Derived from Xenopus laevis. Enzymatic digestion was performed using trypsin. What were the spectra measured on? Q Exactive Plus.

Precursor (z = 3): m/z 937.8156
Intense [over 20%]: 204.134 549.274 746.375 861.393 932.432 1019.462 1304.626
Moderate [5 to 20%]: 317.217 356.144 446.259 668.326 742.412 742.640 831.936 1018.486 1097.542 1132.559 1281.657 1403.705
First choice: QSKPVTTPEEIAQVATISANGDQEIGK (90%)
Formula: C119H199N33O45; Monoisotopic mass: 2810.4298 Da; Matched intensity: 37%; Cleavages seen: 6 of 26; Source protein: 60 kDa heat shock protein, mitochondrial (hspd1.L, A0A1L8EX90); Organism: Xenopus laevis; Neutral mass: 2810.425 Da
Labelled peaks: 204.134: y2; 317.217: y3; 446.259: y4; 742.412: b7; 1097.542: b10; 549.274: b10^2; 1281.657: b12; 831.936: b16-18^2; 356.144: int PEE; 668.326: int PEEIAQ